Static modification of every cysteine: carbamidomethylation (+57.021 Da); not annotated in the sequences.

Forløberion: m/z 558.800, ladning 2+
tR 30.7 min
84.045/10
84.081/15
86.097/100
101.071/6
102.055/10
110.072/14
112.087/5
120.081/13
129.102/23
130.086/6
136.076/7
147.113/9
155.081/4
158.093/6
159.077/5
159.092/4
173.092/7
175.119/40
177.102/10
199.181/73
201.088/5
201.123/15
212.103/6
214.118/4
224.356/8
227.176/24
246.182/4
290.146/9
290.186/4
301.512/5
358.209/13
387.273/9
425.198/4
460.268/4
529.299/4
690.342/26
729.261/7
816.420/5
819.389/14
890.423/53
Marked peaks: 175.119 = y1; 290.146 = y2; 690.342 = y6; 819.389 = y7; 890.423 = y8; 227.176 = b2; 158.093 = y1-NH3; 199.181 = a2; 159.077 = int GT; 173.092 = int AE-CO; 201.088 = int AE; 84.045 = Imm-E-H2O; 86.097 = Imm-L/I; 102.055 = Imm-E; 112.087 = Imm-R-NH3
Candidate peptides: {"LIAEGTIEDR": 0.99}
Modified residues: none
Explained intensity: 66%
From protein: DEAD/DEAH box helicase (OGH68_34560, A0ABY6IKS4)
Residues: 909-918
Precursor neutral mass: 1115.585 Da

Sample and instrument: Material from Streptomyces peucetius subsp. caesius was analysed. Cleavage enzyme: trypsin. These are HCD spectra acquired on Q Exactive HF.